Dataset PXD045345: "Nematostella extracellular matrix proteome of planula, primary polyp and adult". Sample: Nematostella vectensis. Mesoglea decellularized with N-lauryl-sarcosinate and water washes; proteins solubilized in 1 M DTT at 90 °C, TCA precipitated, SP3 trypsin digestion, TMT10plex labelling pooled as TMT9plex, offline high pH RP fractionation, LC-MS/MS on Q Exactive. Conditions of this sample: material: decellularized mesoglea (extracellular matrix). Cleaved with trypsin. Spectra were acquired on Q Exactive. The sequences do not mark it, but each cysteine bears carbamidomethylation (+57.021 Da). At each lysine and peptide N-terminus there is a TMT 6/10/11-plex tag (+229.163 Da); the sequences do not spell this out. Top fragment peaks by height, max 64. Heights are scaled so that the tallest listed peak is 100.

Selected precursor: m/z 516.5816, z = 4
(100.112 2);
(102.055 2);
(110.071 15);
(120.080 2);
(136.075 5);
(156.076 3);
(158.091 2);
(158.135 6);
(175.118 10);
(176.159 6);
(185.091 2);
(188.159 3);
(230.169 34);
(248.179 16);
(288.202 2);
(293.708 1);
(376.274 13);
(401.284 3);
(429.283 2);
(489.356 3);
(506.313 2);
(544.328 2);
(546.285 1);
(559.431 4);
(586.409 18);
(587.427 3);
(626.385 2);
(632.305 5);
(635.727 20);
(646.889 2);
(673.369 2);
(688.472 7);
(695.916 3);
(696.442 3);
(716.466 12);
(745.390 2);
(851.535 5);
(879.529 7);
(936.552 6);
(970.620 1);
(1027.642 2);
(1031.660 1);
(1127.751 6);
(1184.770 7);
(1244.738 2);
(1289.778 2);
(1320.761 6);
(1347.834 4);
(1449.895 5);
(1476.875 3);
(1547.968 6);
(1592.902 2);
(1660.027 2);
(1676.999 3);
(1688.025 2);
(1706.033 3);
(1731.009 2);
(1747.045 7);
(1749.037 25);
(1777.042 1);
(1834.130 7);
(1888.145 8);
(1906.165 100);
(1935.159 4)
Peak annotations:
| m/z | ion |
|---|---|
| 102.055 | E immonium |
| 136.075 | Y immonium |
| 230.169 | cleaved tag |
| 293.708 | y3²⁺ |
| 376.274 | y1 |
| 489.356 | y2 |
| 559.431 | a1 |
| 586.409 | y3 |
| 587.427 | b1 |
| 688.472 | a2 |
| 716.466 | b2 |
| 851.535 | a3 |
| 879.529 | b3 |
| 936.552 | b4 |
| 1127.751 | y6 |
| 1184.770 | y7 |
| 1347.834 | y8 |
| 1476.875 | y9 |
| 1660.027 | a9 |
| 1688.025 | b9 |
Sequences that fit:
1) KEYGPSKPLK [0.99]
Mods: only the fixed ones; Monoisotopic mass: 2062.2962 Da; Mass error: +0.5 ppm; Share of listed intensity explained: 32%; Backbone bonds with an ion: 7 of 9; Neutral mass: 2062.297 Da; Order taken from the database: P5-K7